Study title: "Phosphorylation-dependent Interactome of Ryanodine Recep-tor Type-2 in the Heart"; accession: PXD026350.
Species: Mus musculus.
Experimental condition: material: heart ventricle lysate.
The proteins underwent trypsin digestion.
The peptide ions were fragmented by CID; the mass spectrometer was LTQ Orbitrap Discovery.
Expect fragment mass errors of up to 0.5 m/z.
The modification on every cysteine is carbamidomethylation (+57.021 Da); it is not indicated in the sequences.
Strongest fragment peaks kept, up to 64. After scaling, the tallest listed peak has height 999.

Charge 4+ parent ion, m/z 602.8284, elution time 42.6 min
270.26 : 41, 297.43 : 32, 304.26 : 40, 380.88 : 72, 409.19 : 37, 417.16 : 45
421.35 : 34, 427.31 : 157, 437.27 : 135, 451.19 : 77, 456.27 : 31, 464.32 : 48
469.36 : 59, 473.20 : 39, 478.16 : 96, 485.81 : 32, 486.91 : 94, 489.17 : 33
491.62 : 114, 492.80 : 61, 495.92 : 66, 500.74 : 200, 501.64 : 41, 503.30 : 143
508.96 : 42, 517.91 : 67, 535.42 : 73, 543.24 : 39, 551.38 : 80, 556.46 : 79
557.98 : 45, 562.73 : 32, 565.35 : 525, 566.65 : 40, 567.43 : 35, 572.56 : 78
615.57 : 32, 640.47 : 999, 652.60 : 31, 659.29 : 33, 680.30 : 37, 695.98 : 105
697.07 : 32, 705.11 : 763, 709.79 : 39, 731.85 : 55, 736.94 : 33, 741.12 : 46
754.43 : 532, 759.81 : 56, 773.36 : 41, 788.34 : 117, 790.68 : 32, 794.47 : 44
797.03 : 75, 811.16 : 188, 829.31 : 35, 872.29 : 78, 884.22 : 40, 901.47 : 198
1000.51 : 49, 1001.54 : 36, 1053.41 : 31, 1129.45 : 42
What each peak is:
  304.26 y2 +ER
  640.47 y12(2+)
  427.31 y12(3+)
  705.11 y13(2+) +E
  754.43 y14(2+) +V
  503.30 y14(3+)
  811.16 y15(2+) +L
  788.34 b7
  901.47 b8 +L
  1000.51 b9 +V
  500.74 b9(2+)
  1129.45 b10 +E
  565.35 b10(2+)
  695.98 y13-H2O(2+)
  1001.54 b9 13C
Interpretation: KM[+15.9949]GLVDQLVEPLGPGIKSPEER
Match confidence: very likely
Molecular formula: C105H178N28O34S | Monoisotopic mass: 2407.2781 Da | Mass error: +2.7 ppm | Intensity explained: 61% | Backbone bonds with an ion: 5 of 21 | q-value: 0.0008 | From protein: Trifunctional enzyme subunit alpha, mitochondrial (Hadha, Q8BMS1) | Location: 214-235